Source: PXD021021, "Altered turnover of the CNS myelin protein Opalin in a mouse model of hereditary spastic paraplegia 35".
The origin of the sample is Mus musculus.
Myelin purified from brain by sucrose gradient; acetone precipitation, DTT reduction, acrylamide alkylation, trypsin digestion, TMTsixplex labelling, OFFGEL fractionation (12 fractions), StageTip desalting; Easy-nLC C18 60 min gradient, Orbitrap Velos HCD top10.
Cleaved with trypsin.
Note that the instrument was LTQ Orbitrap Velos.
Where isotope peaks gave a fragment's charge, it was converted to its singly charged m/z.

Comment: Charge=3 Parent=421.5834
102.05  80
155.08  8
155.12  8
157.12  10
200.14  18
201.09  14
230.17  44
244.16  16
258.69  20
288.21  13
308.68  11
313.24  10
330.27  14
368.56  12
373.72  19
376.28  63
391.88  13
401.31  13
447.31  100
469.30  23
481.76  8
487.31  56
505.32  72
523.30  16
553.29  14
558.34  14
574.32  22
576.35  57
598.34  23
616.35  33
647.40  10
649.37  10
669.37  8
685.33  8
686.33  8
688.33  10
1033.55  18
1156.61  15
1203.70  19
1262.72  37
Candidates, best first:
* EK(tmt)EAAEK(tmt): 0.98
Modifications: a TMT 6/10/11-plex tag on K2 and a TMT 6/10/11-plex tag on K7; Error: +0.0 ppm; Matched intensity: 53%; Bond coverage: 5 of 6; Precursor neutral mass: 1261.728 Da; Order not shown by the fragments: E1-K2
Fragment ions: y1 (376.28); y2 (505.32); y3 (576.35); y4 (647.40); b2 (487.31); b2++ (244.16); b3 (616.35); b3++ (308.68); y3-H2O (558.34); b2-H2O (469.30); b3-H2O (598.34); a1 (102.05); EA internal (201.09); cleaved tag (230.17)